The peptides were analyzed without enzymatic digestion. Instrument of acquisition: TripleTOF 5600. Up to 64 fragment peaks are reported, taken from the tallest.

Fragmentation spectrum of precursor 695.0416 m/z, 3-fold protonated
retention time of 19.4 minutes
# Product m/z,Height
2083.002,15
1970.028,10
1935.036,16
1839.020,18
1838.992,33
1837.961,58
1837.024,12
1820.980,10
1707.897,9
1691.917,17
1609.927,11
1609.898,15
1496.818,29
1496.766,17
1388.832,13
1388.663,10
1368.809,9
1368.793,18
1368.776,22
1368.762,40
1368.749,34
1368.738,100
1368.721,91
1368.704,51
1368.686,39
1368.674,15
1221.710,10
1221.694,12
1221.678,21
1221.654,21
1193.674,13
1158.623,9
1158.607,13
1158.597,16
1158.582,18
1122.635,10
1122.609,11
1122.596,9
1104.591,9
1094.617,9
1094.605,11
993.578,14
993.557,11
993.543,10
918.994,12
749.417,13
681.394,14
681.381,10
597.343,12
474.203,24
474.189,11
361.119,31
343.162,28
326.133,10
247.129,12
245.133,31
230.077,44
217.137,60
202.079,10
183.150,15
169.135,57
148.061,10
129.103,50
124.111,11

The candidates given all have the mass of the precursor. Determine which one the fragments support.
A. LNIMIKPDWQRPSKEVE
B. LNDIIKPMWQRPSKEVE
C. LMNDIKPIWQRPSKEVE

Option C. Looking at matched b and y ions, we get 7 for A, 8 for B and 11 for C.

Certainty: almost certain, 99%
Annotation: 148.06 (y1) | 217.14 (a2) | 245.13 (b2) | 247.13 (y2) | 343.16 (internal NDI) | 361.12 (internal MND) | 474.20 (b4) | 681.38 (internal PIWQR) | 918.99 (b15++) | 1158.60 (y9) | 1221.65 (b10-H2O) | 1368.72 (y11) | 1496.82 (y12) | 1609.90 (y13) | 1820.98 (y15-H2O) | 1838.99 (y15) | 1970.03 (y16)